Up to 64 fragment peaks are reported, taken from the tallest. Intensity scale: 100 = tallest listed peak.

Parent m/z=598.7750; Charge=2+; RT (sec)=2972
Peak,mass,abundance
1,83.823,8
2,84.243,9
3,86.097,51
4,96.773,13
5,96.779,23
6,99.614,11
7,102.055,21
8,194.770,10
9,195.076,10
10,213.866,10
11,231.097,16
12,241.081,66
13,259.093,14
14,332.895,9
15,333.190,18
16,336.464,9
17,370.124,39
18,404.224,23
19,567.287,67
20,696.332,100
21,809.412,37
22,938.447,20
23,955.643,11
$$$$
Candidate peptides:
#1 EEEIEYAASR	very high
Elemental formula: C50H77N13O21; Calculated monoisotopic mass: 1195.5357 Da; Precursor mass error: -0.2 ppm; Backbone bonds with an ion: 6 of 9; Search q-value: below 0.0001; Taxon: Bacillus subtilis; Residues whose order the peaks leave open: A8-R10
Explained peaks: 696.332 is y6, 567.287 is y5, 241.081 is b2-H2O, 86.097 is L/I immonium, 370.124 is b3-H2O, 809.412 is y7, 404.224 is y4, 102.055 is a1, 938.447 is y8, 333.190 is y3, 231.097 is a2, 259.093 is b2

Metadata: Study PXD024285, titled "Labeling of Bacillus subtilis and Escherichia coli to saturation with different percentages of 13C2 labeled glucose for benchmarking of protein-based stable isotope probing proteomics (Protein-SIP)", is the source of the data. The study's record names Escherichia coli and Bacillus subtilis subsp. subtilis 6051-HGW. The sample: strain: ATCC 6051; material: cells; medium: Bacillus minimal medium with glucose; treatment: glucose-2-13C labeling; dose: 0% 13C2 glucose (natural abundance). Protein cleavage by trypsin. The instrument was Q Exactive Plus, and the fragmentation method was HCD.